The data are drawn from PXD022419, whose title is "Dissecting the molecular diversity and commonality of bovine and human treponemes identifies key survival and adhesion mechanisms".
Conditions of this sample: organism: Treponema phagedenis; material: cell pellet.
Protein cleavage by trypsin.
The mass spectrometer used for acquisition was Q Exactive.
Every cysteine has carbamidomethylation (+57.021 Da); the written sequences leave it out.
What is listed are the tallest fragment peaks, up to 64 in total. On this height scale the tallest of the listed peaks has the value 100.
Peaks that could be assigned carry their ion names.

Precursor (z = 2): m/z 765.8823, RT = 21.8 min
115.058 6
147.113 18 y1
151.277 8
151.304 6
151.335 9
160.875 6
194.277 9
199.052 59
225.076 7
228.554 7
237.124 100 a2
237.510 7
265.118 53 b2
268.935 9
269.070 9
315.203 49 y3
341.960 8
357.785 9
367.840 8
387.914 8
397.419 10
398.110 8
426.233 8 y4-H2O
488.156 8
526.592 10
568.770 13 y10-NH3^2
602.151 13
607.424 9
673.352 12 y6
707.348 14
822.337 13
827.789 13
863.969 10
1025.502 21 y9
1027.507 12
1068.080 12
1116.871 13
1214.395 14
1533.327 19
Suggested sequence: TYLQNTHTQEPAK
Match confidence: high, 90%
Lower-ranked matches: -
Modified residues: none | Formula: C66H103N19O23 | Monoisotopic mass: 1529.7474 Da | Precursor mass error: +1.7 ppm | Intensity explained: 44% | Bonds covered: 5 of 12 | Neutral mass: 1529.750 Da